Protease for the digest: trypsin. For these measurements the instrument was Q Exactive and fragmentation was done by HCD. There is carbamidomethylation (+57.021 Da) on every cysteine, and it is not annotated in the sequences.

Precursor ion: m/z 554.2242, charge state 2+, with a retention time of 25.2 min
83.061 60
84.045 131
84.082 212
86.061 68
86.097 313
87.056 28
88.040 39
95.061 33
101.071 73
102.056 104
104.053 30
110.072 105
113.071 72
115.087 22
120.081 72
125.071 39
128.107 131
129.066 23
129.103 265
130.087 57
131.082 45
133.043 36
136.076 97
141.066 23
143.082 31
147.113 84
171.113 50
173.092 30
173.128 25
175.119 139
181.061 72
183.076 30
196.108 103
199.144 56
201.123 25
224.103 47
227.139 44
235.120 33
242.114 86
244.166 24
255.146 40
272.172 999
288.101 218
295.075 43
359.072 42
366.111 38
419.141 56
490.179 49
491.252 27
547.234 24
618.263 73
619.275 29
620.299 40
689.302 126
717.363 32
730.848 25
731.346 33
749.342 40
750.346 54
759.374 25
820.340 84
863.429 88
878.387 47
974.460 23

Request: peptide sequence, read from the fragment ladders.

Precursor at m/z 554.2242 and 2+, hence neutral mass 1106.434 Da.

The y-ion series, read from the C-terminus, with a start of 19.018 (water plus a proton):
y1 175.119: +156.101 = R
y2 272.172: +97.053 = P
y4 547.234: +275.062 = possibly C(+57.02) + D (order not shown)
y5 618.263: +71.029 = A
y6 689.302: +71.039 = A
y7 820.340: +131.038 = M
From the final y ion to the whole peptide (MH+): 287.10 = a gap, left open

b series from the N-terminal end, starting value H+ (1.007):
b1 141.066: +140.059 = N with the terminal +26.02
b2 288.101: +147.035 = M(+15.99)
b3 419.141: +131.040 = M
b4 490.179: +71.038 = A

Combined: [Delta:H(2)C(2)]-NM[Oxidation]MAA[275.062 Da]PR. These steps give only the mass of each gap.

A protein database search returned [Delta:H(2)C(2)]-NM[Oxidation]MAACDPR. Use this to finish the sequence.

The gap of 275.062 is C[Carbamidomethyl]D, calculated 275.058.
Calculated mass 1106.431 Da; observed 1106.434 Da.

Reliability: fairly confident
Assignments: y2 = 272.172, b2 = 288.101, y1 = 175.119, y6 = 689.302, y7 = 820.340, y5 = 618.263, a1 = 113.071, b3 = 419.141, b4 = 490.179, b2-CH4SO = 224.103, y2-NH3 = 255.146, Imm-D = 88.040, Imm-C(cam) = 133.043, Imm-M = 104.053, Imm-N = 87.056, y4 = 547.234, b1 = 141.066